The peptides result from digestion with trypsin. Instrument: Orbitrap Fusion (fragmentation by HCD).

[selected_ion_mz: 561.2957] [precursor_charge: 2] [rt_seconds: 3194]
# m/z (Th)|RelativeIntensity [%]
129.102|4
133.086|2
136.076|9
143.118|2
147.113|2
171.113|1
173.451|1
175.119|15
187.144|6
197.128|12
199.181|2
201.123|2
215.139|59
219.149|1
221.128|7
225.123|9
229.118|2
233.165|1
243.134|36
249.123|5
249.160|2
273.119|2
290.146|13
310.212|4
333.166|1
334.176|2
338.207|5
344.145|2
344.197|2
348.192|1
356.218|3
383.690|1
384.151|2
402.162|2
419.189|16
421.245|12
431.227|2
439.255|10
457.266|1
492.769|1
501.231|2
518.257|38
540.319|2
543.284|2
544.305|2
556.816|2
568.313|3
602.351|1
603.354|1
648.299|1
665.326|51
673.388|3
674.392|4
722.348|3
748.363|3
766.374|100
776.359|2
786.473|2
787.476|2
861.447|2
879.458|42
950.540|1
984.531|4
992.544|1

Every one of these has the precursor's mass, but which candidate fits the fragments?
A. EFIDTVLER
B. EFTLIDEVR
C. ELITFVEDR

C, namely ELITFVEDR.

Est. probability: 99%
Ions assigned: {"y1": 175.119, "VE-CO internal": 201.123, "a2": 215.139, "TF-CO internal": 221.128, "b2-H2O": 225.123, "VE internal": 229.118, "b2": 243.134, "TF internal": 249.123, "y2-NH3": 273.119, "y2": 290.146, "y5++": 333.166, "b3-H2O": 338.207, "VED internal": 344.145, "TFV internal": 348.192, "b3": 356.218, "y6++": 383.690, "y3-NH3": 402.162, "y3": 419.189, "y7-H2O++": 431.227, "b4-H2O": 439.255, "b4": 457.266, "y4-NH3": 501.231, "y4": 518.257, "y5-NH3": 648.299, "y5": 665.326, "y6-H2O": 748.363, "y6": 766.374, "y7-H2O": 861.447, "y7": 879.458, "y8": 992.544}